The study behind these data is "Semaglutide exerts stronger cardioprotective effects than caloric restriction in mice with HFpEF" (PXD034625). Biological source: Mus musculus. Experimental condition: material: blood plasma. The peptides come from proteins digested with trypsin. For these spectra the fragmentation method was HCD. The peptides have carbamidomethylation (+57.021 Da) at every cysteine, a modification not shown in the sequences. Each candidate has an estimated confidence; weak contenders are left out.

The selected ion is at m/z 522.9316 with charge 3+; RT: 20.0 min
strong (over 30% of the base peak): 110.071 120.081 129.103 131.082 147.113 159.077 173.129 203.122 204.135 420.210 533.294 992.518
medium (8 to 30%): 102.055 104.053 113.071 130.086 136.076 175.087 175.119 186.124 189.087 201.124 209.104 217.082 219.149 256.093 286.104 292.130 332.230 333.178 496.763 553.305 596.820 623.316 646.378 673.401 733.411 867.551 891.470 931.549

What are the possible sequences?
#1 ASDTSITW[Dioxidation]NNLKGK (highly likely)

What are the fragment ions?
* 129.103 = y_1-H2O
* 130.086 = y_1-NH3
* 131.082 = a_2
* 147.113 = y_1
* 159.077 = b_2
* 186.124 = y_2-H2O
* 204.135 = y_2
* 256.093 = b_3-H2O
* 332.230 = y_3
* 496.763 = y_8++
* 553.305 = y_9++
* 596.820 = y_10++
* 673.401 = y_6
* 891.470 = y_7
* 992.518 = y_8

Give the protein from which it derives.
Serotransferrin (Tf, Q921I1), residues 456 to 469; number of other genes with the same peptide: 1.